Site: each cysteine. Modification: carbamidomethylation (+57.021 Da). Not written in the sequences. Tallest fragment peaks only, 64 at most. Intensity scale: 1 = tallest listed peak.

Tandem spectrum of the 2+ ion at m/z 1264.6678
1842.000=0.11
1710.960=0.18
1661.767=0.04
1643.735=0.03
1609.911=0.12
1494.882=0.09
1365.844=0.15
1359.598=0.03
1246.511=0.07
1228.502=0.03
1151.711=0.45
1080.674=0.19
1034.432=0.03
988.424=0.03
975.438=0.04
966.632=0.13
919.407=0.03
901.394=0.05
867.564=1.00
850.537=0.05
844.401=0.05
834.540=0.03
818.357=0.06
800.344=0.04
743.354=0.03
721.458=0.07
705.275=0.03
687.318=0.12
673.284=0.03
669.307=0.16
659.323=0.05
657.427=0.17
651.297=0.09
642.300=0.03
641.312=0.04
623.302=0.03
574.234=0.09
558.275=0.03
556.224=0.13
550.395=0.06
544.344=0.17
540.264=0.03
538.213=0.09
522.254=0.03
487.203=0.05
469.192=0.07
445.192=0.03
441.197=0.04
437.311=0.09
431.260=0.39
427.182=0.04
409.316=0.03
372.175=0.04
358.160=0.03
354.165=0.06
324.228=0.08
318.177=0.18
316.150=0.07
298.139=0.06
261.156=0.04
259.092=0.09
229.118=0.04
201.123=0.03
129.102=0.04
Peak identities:
y2 +NK	261.156
y3 +G	318.177
y4 +L	431.260
y5 +I	544.344
y6 +L	657.427
y8 +PI	867.564
y9 +V	966.632
y10 +N	1080.674
y11 +A	1151.711
y13 +TI	1365.844
y14 +E	1494.882
y15 +D	1609.911
y16 +T	1710.960
y17 +M	1842.000
b2 +EE	259.092
b3 +L	372.175
b4 +D	487.203
b5 +S	574.234
b6 +L	687.318
b7 +M	818.357
b8 +T	919.407
b9 +D	1034.432
b15	1661.767
y1-H2O	129.102
y8-NH3	850.537
b3-H2O	354.165
b4-H2O	469.192
b5-H2O	556.224
b6-H2O	669.307
b7-H2O	800.344
b8-H2O	901.394
b11-H2O	1246.511
b12-H2O	1359.598
b15-H2O	1643.735
a6	659.323
internal-SL	201.123
internal-LD	229.118
internal-LDS-H2O	298.139
internal-LDS	316.150
internal-PIL	324.228
internal-ELD	358.160
internal-PILI	437.311
internal-ELDS	445.192
internal-PILIL	550.395
Candidate peptides:
* EELDSLMTDETIANVPILILGNK (0.90)
Modified residues: none
Formula: C110H186N26O39S
Calculated monoisotopic mass: 2527.3091 Da
Error: +4.7 ppm
Bond coverage: 18 of 22
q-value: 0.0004
Protein match: Small COPII coat GTPase SAR1B (SAR1B, Q9Y6B6)
Residues: 113-135
Species: Homo sapiens
Neutral mass: 2527.321 Da
Order not shown by the fragments: T11-I12, P16-I17, N22-K23

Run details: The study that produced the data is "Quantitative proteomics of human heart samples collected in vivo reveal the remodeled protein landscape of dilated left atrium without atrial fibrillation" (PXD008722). The biological material was derived from Homo sapiens. Recorded for this sample: material: right atrium biopsy; clinical group: mitral valve regurgitation; fraction: 3. The digestion used trypsin. Recorded with HCD fragmentation (instrument: Q Exactive).